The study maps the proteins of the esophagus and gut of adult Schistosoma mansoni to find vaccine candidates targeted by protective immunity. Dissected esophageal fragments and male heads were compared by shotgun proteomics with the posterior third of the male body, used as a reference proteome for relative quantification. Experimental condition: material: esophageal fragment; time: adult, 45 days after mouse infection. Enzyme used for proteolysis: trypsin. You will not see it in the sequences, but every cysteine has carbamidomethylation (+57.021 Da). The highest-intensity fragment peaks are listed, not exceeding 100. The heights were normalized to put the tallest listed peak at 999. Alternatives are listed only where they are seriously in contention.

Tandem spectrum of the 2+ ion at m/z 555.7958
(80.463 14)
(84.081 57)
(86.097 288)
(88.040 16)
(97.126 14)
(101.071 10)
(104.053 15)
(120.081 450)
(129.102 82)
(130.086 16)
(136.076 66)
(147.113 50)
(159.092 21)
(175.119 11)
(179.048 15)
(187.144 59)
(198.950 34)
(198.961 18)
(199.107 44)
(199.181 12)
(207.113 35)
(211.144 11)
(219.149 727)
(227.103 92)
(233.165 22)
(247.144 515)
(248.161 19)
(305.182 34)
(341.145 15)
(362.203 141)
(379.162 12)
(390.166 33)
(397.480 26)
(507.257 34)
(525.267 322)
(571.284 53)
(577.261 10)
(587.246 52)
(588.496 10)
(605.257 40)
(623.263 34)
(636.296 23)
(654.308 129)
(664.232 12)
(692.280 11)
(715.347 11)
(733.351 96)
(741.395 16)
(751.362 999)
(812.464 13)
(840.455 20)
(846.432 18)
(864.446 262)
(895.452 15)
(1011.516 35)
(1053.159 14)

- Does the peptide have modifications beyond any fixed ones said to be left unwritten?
  The answer is no.

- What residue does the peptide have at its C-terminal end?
  Lysine, written K.

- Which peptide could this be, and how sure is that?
  1. VFLPEYGGTK | 99%

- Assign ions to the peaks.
  751.362 y7; 219.149 a2; 247.144 b2; 120.081 imm(F); 525.267 y5; 86.097 imm(L/I); 864.446 y8; 362.203 y4; 654.308 y6; 733.351 y7-18; 227.103 int PE; 129.102 y1-18; 136.076 imm(Y); 84.081 imm(K-17); 147.113 y1; 199.107 int PE-28; 605.257 int PEYGGT; 1011.516 y9; 305.182 y3; 507.257 y5-18; 390.166 int PEY; 636.296 y6-18; 248.161 y2; 846.432 y8-18; 130.086 y1-17; 379.162 int YGGT; 211.144 int LP